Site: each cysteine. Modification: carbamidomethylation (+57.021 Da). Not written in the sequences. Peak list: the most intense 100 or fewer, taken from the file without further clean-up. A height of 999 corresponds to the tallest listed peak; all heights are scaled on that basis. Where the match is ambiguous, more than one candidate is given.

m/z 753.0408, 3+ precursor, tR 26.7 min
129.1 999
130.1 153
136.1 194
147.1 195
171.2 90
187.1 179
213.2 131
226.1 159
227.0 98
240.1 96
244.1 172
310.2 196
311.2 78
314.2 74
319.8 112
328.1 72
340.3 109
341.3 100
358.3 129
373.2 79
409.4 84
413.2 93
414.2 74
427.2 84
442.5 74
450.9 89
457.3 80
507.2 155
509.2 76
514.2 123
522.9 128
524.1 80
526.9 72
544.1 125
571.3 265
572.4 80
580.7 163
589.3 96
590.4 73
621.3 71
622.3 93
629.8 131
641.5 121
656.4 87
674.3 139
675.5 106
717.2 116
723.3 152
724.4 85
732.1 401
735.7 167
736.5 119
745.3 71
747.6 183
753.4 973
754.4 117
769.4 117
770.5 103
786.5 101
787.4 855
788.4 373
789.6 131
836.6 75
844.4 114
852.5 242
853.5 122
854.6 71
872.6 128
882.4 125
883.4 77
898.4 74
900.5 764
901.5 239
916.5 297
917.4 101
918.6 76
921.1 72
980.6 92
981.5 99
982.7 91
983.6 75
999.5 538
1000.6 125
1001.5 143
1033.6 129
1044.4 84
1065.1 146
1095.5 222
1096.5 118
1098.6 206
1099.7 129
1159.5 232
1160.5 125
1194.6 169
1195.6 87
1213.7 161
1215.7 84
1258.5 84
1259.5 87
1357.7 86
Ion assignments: 129.1 [y1-H2O]; 787.4 [b8 or y6]; 900.5 [b9]; 999.5 [b10]; 916.5 [y7]; 571.3 [y4]; 901.5 [b9 isotope]; 1159.5 [y9]; 1098.6 [b11]; 310.2 [y2]; 147.1 [y1]; 136.1 [Y immonium]; 1213.7 [b12]; 226.1 [b3-NH3]; 1065.1 [y19++]; 674.3 [b7]; 629.8 [y10++]; 1099.7 [b11 isotope]; 358.3 [b4]; 522.9 [y8++ or y13-H2O+++]; 1160.5 [y9 isotope]; 1000.6 [b10 isotope]; 769.4 [y6-H2O or b8-H2O]; 844.4 [b16++]; 917.4 [y7 isotope]; 786.5 [b15++]; 450.9 [b9++]; 1357.7 [y11]; 1044.4 [y8]; 457.3 [y3]; 572.4 [y4 isotope]; 898.4 [y7-H2O]
Peptide: KGGDQTSLLVVDKETDNM(ox)YK
Assignment confidence: 0.99
Chemical formula: C95H157N25O36S | Precursor error: +2.7 ppm | Intensity explained: 45% | Cleavages seen: 13 of 19 | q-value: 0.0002 | Taxon: Sus scrofa

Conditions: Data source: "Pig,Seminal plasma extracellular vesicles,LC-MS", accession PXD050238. The biological material was derived from Sus scrofa domesticus. Proteomics of seminal plasma extracellular vesicles from boars with extremely high or low sperm motility, to find protein biomarkers related to sperm motility. Twelve boars were studied, six per motility group. Extracellular vesicles isolated from seminal plasma by differential ultracentrifugation and 0.22 µm filtration; lysed in 8 M urea, reduced, alkylated, trypsin-digested by FASP; C18 nano-LC with 12-step separation on Orbitrap Fusion, data-dependent MS/MS. The sample: strain: Yorkshire; material: seminal plasma extracellular vesicles; extract: ultracentrifugation-isolated vesicles, urea lysis, FASP trypsin digest. Digestion was done with trypsin. Tandem mass spectra were obtained on Orbitrap Fusion by means of HCD fragmentation. Fragment m/z values are accurate only to about 0.5.